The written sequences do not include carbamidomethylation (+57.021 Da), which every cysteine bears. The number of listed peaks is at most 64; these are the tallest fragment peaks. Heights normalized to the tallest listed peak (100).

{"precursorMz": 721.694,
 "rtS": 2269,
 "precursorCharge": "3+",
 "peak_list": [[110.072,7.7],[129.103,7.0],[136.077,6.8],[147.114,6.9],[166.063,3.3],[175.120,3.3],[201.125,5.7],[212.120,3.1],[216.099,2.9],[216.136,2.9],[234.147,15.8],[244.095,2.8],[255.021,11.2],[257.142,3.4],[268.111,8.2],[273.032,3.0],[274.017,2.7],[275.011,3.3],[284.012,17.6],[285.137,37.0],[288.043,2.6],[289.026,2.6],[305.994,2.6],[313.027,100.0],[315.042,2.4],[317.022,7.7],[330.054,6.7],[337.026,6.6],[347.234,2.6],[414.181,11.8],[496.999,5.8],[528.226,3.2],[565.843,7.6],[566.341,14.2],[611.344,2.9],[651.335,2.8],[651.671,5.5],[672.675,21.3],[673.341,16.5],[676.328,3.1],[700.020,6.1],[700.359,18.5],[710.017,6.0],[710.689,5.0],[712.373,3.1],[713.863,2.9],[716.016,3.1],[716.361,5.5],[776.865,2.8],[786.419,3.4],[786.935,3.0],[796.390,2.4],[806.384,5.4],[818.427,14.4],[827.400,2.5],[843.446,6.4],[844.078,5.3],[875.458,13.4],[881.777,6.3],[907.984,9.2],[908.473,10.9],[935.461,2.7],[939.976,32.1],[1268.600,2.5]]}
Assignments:
y1 +K	147.114
y2 +S	234.147
y3 +I	347.234
y5 +TY	611.344
y14++	818.427
y15++ +N	875.458
y16++ +E	939.976
y17+++ +H	672.675
b2 +FH	285.137
b3 +E	414.181
b4 +N	528.226
b13++	776.865
b14++ +T	827.400
y1-H2O	129.103
y2-H2O	216.136
y11-NH3++	676.328
a2	257.142
p-CH4SO+++	700.359
p-NH3+++	716.016
imm. H	110.072
imm. Y	136.077
Interpretation: FHENPAVREM[+15.9949]LPDTYISK [very likely, 90%]
Molecular formula: C96H147N25O30S
Share of listed intensity explained: 39%
Protein's organism: Homo sapiens
Neutral mass: 2162.060 Da
Residues the ladder does not order: P5-D13

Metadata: Species: Homo sapiens. The peptides result from digestion with trypsin. Precursor fragmentation: HCD.